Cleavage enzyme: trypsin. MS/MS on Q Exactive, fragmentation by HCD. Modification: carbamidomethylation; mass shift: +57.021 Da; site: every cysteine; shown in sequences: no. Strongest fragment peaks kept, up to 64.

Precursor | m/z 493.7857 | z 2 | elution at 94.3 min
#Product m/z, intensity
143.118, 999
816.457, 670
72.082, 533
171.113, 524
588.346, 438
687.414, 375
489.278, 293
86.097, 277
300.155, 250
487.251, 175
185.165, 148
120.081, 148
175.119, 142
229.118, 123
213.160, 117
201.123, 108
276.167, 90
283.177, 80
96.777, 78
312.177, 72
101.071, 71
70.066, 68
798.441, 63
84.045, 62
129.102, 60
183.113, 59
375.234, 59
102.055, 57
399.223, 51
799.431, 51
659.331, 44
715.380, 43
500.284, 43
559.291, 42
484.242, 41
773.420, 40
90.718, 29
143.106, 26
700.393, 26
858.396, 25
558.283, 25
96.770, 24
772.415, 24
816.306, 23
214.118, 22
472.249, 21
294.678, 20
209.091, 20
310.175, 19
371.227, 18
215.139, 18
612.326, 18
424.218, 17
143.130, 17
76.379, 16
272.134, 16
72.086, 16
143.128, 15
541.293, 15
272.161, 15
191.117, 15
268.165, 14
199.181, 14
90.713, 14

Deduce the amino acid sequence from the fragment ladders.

From precursor m/z 493.7857 and charge 2+, the neutral mass comes to 985.557 Da.

The y series is read from the C-terminus and starts from water plus a proton (19.018):
y1 175.119: +156.101 = R
y2 276.167: +101.048 = T
y3 375.234: +99.067 = V
y4 489.278: +114.044 = N
y5 588.346: +99.068 = V
y6 687.414: +99.068 = V
y7 816.457: +129.043 = E
Last y ion to whole peptide (MH+): 170.11 = possibly A + V, or G + L/I (order not shown)

From the N-terminus, the b series, with one proton (1.007) as its origin:
b2 171.113: +170.106 = possibly A + V, or G + L/I (order not shown)
b3 300.155: +129.042 = E
b4 399.223: +99.068 = V

These steps get as far as [gap 170.106]EVVNVTR, leaving the gaps open.

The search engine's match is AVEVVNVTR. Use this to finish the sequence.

The gap of 170.106 is AV, calculated 170.106.
The whole peptide comes to 985.556 Da, against 985.557 measured.

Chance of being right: 99%
Interpreted peaks: imm V 72.082; imm E-H2O 84.045; imm E 102.055; a2 143.118; b2 171.113; y1 175.119; internal VT-H2O 183.113; internal VT 201.123; internal VN 214.118; internal VE 229.118; a3 272.161; y2 276.167; y5++ 294.678; b3 300.155; a4 371.227; y3 375.234; b4 399.223; y4-NH3 472.249; y4 489.278; y5 588.346; y6 687.414; y7-H2O 798.441; y7-NH3 799.431; y7 816.457